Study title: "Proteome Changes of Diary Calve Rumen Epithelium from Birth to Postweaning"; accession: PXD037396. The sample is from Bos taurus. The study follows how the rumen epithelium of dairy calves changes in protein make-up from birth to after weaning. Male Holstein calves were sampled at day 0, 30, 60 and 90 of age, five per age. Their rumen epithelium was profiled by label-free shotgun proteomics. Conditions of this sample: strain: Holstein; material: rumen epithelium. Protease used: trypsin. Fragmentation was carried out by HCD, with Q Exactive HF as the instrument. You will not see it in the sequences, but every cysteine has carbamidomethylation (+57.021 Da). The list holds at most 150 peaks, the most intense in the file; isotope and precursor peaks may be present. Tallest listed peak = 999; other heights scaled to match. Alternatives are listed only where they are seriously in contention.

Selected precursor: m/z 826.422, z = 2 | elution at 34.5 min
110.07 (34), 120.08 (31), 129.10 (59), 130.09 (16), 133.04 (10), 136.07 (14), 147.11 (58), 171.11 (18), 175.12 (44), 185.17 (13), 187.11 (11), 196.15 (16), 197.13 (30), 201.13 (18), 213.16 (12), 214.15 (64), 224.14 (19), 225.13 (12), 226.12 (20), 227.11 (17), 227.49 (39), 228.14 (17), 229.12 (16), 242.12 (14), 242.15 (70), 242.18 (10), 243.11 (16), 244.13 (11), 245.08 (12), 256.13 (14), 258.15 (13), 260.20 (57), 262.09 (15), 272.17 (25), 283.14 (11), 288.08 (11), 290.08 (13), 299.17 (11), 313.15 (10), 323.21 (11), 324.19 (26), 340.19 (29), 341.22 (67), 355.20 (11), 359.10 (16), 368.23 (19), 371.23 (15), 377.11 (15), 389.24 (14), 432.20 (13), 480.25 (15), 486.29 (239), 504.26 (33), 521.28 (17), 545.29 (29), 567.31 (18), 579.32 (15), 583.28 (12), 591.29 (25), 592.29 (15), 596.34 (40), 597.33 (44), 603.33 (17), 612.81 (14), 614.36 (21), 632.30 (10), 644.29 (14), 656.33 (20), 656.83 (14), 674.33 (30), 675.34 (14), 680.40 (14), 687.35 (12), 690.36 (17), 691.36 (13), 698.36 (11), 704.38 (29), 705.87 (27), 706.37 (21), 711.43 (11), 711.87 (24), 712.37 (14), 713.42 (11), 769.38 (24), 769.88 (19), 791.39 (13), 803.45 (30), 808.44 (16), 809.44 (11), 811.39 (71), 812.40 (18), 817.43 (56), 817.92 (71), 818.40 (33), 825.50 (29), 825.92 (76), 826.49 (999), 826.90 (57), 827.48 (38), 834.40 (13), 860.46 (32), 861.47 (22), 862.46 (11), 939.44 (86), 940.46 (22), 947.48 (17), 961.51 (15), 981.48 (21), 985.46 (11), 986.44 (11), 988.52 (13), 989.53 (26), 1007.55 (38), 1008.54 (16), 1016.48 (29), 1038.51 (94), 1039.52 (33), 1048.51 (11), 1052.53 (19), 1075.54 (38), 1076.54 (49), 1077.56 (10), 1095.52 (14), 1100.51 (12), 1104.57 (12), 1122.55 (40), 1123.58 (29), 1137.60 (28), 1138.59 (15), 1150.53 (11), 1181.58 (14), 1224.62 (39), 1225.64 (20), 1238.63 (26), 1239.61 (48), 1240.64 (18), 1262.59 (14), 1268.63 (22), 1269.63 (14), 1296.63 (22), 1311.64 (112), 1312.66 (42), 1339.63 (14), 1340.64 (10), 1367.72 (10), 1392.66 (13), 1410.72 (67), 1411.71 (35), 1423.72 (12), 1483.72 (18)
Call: QLVSSVVQHELCPR
Confidence: 90%
Theoretical neutral mass: 1650.8512 Da | Share of listed intensity explained: 28% | Bonds covered: 11 of 13 | Observed mass: 1650.829 Da | Residues the ladder does not order: Q1-L2, S5-V6
Matched peaks:
110.07 immonium H
133.04 immonium C(cam)
175.12 y1+
214.15 a2+
224.14 b2-H2O+
225.13 b2-NH3+
242.15 b2+
272.17 y2+
323.21 b3-H2O+
324.19 b3-NH3+
341.22 b3+
432.20 y3+
545.29 y4+
596.34 b6-H2O+
597.33 b6-NH3+
612.81 y10++
614.36 b6+
656.33 y11++
656.83 y11++ 13C
674.33 y5+
705.87 y12++
706.37 y12++ 13C
713.42 b7+
811.39 y6+
817.43 precursor-H2O++
817.92 precursor-NH3++
939.44 y7+
961.51 b9-NH3+
1038.51 y8+
1039.52 y8+ 13C
1224.62 y10+
1311.64 y11+
1312.66 y11+ 13C
1410.72 y12+
1411.71 y12+ 13C
Probable second peptide in the scan: APGSASEAFFEQGPTR, 2+, precursor 826.39. Ions: b4+ 313.15, y6+ 687.35, y8+ 981.48, y12+ 1339.63